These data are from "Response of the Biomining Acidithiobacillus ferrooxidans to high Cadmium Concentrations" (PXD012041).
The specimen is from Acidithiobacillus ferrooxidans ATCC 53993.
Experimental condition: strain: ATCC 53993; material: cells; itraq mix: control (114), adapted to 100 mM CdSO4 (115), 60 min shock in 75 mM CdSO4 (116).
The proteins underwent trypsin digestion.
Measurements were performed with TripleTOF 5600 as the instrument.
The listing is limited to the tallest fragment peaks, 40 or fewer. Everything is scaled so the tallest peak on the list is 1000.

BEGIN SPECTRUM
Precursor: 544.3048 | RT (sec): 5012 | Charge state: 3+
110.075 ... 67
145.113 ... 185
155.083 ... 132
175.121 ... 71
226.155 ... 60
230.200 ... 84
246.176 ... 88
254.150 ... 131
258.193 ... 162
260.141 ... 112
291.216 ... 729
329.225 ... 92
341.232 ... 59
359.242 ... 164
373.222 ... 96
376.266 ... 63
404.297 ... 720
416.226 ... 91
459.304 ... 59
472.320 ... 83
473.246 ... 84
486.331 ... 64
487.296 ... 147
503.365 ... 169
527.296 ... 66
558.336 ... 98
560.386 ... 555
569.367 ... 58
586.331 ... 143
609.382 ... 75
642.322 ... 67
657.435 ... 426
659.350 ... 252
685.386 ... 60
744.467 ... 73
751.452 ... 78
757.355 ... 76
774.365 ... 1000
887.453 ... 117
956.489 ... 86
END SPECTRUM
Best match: [iTRAQ4plex]-LTQGDDLSPGVLK[iTRAQ4plex] - 0.99
Modifications: an iTRAQ 4-plex tag on the N-terminus and an iTRAQ 4-plex tag on K13
Molecular formula: C66[13C]6H123N17[15N]2O23
Theoretical neutral mass: 1629.9181 Da
Explained intensity: 76%
Cleavages seen: 11 of 12
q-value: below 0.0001
Protein match: DNA-directed RNA polymerase subunit beta (rpoB, B5ELX2)
Position in protein: 1058-1070
Order not shown by the fragments: G4-D5
Fragment matches:
ion	m/z
a1+	230.200
internal-PGV	254.150
b1+	258.193
y1+	291.216
y5++	329.225
b2-H2O+	341.232
b2+	359.242
y2+	404.297
a3+	459.304
y3-NH3+	486.331
b3+	487.296
y3+	503.365
b4-NH3+	527.296
y4+	560.386
b5-NH3+	642.322
y5+	657.435
b5+	659.350
y6+	744.467
b6-NH3+	757.355
b6+	774.365
b7+	887.453
b8-H2O+	956.489